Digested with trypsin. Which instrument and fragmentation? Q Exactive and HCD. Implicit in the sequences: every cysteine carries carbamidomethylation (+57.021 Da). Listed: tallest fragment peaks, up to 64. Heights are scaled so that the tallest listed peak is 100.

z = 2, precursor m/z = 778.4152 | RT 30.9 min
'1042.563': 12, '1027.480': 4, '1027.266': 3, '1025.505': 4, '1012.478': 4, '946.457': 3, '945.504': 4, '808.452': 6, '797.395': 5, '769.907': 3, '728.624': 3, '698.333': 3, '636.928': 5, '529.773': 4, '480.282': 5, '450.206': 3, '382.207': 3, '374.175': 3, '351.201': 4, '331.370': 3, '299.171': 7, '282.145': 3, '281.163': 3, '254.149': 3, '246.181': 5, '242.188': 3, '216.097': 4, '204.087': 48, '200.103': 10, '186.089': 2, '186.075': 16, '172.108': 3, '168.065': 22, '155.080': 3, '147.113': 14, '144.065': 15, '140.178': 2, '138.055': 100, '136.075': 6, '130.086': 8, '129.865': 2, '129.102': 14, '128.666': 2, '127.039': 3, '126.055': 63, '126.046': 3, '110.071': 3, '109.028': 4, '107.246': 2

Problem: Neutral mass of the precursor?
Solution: Neutral mass: 1554.816 Da; formula: (m/z − 1.00728) × 2.

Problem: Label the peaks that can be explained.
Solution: 110.071 imm(H), 129.102 y1-18, 130.086 y1-17, 136.075 imm(Y), 147.113 y1, 172.108 a2, 200.103 b2, 246.181 y2, 281.163 b3-18, 282.145 b3-17, 299.171 b3, 382.207 b4-18, 450.206 int TNPH, 480.282 y4, 529.773 b10-18^2, 769.907 parent-17^2, 808.452 y7, 945.504 y8, 1042.563 y9

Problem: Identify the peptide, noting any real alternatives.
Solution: QAVTNPHNTLYAVK (prob. 0.99)

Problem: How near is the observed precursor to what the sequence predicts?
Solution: The computed m/z is 778.4150; the error is therefore +0.3 ppm.

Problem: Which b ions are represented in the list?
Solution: b2 and b3.

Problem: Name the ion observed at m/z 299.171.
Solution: The peak at m/z 299.171 is the ion b3, which here means the first 3 residues (QAV), charge 1+.